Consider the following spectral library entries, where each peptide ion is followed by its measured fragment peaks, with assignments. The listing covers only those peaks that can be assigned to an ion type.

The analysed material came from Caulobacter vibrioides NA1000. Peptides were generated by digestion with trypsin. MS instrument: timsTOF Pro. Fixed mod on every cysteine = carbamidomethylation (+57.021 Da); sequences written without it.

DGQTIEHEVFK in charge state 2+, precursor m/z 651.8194
1. 283.101 <1> b3-H2O+
2. 294.184 <2> y2+
3. 301.114 <6> b3+
4. 384.155 <8> b4-H2O+
5. 385.137 <2> b4-NH3+
6. 393.246 <2> y3+
7. 396.152 <4> EHE internal
8. 402.165 <9> b4+
9. 487.250 <1> a5+
10. 495.216 <2> EHEV internal
11. 497.237 <3> b5-H2O+
12. 509.235 <3> IEHE internal
13. 515.246 <1> b5+
14. 522.292 <4> y4+
15. 556.786 <3> y9-H2O++
16. 626.286 <5> b6-H2O+
17. 659.353 <14> y5+
18. 781.353 <1> b7+
19. 788.391 <21> y6+
20. 893.378 <1> b8-NH3+
21. 901.476 <14> y7+
22. 910.392 <4> b8+
23. 984.512 <4> y8-H2O+
24. 1002.525 <21> y8+
25. 1009.455 <6> b9+
26. 1113.559 <7> y9-NH3+
27. 1156.521 <5> b10+
28. 1169.605 <4> y10-H2O+
29. 1187.605 <14> y10+
30. 1302.632 <100> prec+
Conf.: confident, 99%